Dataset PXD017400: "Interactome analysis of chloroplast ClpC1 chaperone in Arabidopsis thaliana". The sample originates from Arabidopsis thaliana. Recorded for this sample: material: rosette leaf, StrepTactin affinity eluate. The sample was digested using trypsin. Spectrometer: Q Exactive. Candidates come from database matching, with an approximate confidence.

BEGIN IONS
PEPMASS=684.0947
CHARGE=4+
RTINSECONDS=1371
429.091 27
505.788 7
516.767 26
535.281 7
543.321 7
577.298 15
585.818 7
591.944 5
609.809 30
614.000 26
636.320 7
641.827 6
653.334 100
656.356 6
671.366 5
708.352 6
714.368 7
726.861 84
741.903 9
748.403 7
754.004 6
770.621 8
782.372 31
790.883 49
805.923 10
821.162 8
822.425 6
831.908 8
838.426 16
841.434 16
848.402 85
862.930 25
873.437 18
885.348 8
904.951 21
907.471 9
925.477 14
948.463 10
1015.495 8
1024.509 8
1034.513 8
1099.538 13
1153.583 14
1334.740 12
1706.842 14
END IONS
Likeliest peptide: LTGKHETASIDQFSWGVANRGCSIR - strong, 90%
Mods: none
Monoisotopic mass: 2732.3453 Da
Share of listed intensity explained: 64%
Cleavages seen: 9 of 24
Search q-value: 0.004
Measured neutral mass: 2732.350 Da
Order not shown by the fragments: L1-E6, T7-A8, G16-R25
Assignments: 516.77 = y10 2+ | 577.30 = b11 2+ | 609.81 = y11 2+ | 653.33 = y12 2+ | 726.86 = y13 2+ | 782.37 = y14-NH3 2+ | 790.88 = y14 2+ | 838.43 = b8 | 848.40 = y15 2+ | 904.95 = y16 2+ | 907.47 = b9-H2O | 925.48 = b9 | 948.46 = y17 2+ | 1015.50 = y10-NH3 | 1034.51 = y19 2+ | 1153.58 = b11